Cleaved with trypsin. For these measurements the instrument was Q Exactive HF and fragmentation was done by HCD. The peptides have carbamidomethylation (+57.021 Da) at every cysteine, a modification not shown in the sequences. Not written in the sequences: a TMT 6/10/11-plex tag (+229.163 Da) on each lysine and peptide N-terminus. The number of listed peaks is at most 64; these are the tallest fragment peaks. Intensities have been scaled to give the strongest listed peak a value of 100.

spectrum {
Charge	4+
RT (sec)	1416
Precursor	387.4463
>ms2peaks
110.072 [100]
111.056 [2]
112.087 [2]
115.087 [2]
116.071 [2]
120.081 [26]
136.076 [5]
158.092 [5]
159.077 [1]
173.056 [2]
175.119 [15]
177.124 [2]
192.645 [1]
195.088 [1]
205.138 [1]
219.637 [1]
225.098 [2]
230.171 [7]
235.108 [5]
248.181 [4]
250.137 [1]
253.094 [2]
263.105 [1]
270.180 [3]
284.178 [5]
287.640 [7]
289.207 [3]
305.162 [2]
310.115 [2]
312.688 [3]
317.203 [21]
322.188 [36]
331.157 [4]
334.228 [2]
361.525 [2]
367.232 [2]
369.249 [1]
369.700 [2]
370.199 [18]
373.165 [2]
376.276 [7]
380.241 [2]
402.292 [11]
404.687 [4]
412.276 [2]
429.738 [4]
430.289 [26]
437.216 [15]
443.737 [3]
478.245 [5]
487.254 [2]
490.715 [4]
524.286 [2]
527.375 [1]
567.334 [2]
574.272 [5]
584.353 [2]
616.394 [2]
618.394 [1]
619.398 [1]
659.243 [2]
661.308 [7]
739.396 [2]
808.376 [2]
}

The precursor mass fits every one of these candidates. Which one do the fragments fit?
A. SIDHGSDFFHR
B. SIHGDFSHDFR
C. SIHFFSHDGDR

Answer: B
Matching b and y ions: 8 for A, 19 for B and 7 for C.

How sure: 0.99
Annotation:
- 110.072: imm(H)
- 112.087: imm(R-NH3)
- 120.081: imm(F)
- 158.092: y1-NH3
- 173.056: int. GD
- 175.119: y1
- 195.088: int. HG
- 225.098: int. SH
- 230.171: cleaved tag
- 235.108: int. FS
- 253.094: int. HD
- 263.105: int. DF
- 284.178: b3++
- 287.640: y4++
- 289.207: a1
- 305.162: y2-NH3
- 310.115: int. HGD
- 312.688: b4++
- 317.203: b1
- 322.188: y2
- 331.157: y5++
- 370.199: b5++
- 373.165: y9+++
- 402.292: a2
- 404.687: y6++
- 412.276: b2-H2O
- 430.289: b2
- 437.216: y3
- 443.737: b6++
- 478.245: b7-H2O++
- 487.254: b7++
- 490.715: y8++
- 574.272: y4
- 661.308: y5
- 739.396: b5
- 808.376: y6